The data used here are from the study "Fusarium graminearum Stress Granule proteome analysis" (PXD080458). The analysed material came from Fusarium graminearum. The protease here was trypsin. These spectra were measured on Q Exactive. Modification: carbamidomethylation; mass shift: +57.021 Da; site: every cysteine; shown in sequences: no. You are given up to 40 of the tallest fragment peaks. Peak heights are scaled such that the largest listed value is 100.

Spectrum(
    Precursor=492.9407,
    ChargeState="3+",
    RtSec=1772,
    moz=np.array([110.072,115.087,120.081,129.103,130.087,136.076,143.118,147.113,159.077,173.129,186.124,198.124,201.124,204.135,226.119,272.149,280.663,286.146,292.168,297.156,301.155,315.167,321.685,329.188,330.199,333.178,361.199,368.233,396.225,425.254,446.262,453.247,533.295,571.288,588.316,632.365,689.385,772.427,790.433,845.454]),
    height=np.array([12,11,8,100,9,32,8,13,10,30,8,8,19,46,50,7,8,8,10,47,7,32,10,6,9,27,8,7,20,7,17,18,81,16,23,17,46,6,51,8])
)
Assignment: YKPQAVTGVSLEGK
Estimated probability: 99%
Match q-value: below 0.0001 | Residues the ladder does not order: Y1-K2, P3-A5
Identified fragments:
147.113	y1
204.135	y2
333.178	y3
446.262	y4
533.295	y5
632.365	y6
689.385	y7
790.433	y8
292.168	b2
588.316	b5
845.454	b8
129.103	y1-H2O
130.087	y1-NH3
186.124	y2-H2O
315.167	y3-H2O
772.427	y8-H2O
571.288	b5-NH3
286.146	b5-NH3++
159.077	TG internal
173.129	VT-CO internal
198.124	PQ-CO internal
201.124	VT internal
226.119	PQ internal
297.156	PQA internal
396.225	PQAV internal
425.254	KPQA internal
136.076	imm Y